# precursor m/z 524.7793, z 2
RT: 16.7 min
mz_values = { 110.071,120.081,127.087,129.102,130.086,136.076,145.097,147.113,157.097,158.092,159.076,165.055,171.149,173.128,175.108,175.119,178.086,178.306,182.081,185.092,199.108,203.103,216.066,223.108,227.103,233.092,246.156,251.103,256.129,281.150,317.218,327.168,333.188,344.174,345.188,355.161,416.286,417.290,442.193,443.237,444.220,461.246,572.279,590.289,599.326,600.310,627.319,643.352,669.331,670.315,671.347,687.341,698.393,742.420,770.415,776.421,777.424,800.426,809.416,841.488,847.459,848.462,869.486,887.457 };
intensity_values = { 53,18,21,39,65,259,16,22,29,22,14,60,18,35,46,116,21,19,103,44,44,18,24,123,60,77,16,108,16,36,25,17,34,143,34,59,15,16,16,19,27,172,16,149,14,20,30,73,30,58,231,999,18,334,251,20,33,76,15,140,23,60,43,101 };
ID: TTATEEVGLK (favoured, 70%)
Identified fragments:
- 147.113: y1
- 317.218: y3
- 416.286: y4
- 203.103: b2
- 129.102: y1-H2O
- 130.086: y1-NH3
- 185.092: b2-H2O
- 256.129: b3-H2O
- 175.108: a2

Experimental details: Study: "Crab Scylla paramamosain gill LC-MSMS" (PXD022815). The sample is from Scylla paramamosain. Proteins were digested with trypsin. Instrument and fragmentation method: Orbitrap Fusion Lumos, HCD.